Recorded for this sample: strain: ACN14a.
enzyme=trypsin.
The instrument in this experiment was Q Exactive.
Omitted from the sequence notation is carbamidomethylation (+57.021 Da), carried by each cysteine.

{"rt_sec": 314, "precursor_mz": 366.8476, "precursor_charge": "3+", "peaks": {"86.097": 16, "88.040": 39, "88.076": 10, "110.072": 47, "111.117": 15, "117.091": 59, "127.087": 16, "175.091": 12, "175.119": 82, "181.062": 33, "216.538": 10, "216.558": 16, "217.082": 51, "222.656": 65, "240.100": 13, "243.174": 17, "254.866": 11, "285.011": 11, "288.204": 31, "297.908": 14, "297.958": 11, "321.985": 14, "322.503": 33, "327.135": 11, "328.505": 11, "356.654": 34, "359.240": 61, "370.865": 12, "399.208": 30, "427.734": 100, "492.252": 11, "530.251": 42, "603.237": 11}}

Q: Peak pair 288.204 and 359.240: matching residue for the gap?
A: Subtraction gives 71.036, which matches the residue mass of alanine (A) (71.037).

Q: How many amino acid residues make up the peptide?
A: It has 9 residues.

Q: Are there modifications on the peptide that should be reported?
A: None to report.

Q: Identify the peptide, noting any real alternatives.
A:
#1 DESRDHAIR (confidence 99%)

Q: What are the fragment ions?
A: immonium L/I 86.10 | a1 88.04 | immonium H 110.07 | y1 175.12 | a2 217.08 | y2 288.20 | y8 3+ 328.51 | y3 359.24 | y7 2+ 427.73 | y8 2+ 492.25 | b5 603.24